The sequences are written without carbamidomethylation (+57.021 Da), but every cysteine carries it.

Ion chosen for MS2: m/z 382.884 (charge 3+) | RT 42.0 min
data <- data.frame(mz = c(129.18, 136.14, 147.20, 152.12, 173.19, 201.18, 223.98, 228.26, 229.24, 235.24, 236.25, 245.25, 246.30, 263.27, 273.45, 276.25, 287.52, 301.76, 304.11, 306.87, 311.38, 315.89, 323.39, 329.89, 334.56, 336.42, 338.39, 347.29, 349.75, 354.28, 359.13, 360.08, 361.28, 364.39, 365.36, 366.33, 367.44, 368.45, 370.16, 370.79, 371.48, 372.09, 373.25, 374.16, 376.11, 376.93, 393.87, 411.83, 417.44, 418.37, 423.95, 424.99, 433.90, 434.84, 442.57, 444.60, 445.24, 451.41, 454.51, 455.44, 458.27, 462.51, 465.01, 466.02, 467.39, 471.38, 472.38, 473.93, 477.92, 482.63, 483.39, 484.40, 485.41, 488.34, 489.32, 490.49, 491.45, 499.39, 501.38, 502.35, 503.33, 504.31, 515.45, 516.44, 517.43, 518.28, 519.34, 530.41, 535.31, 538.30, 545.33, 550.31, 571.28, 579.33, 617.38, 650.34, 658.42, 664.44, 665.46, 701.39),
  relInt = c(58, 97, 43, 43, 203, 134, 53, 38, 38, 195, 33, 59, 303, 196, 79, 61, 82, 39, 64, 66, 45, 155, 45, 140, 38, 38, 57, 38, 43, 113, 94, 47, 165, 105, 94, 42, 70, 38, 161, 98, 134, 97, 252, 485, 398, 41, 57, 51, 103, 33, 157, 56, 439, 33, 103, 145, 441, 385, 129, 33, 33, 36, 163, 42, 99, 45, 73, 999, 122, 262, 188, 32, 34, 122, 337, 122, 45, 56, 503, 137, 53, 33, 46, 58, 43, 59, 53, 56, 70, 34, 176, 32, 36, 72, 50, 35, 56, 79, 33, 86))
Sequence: SLKSELQDVK (0.99)
Modifications: none
Intensity explained: 26%
Backbone bonds with an ion: 6 of 9
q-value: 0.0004
Residues the ladder does not order: S1-L2, K3-E5
What each peak is:
m/z 147.20: y1
m/z 173.19: a2
m/z 201.18: b2
m/z 246.30: y2
m/z 329.89: b6^2+
m/z 361.28: y3
m/z 451.41: b8^2+
m/z 473.93: y8^2+
m/z 489.32: y4
m/z 490.49: y4 iso1
m/z 545.33: b5
m/z 658.42: b6

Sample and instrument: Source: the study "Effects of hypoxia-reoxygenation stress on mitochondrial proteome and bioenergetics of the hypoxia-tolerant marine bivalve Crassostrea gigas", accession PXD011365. Sample origin: Magallana gigas. The sample: material: gill mitochondria; extract: phosphoprotein-enriched mitochondrial proteins. The peptides come from proteins digested with trypsin. Fragmentation was carried out by CID. Expect fragment mass errors of up to 0.5 m/z.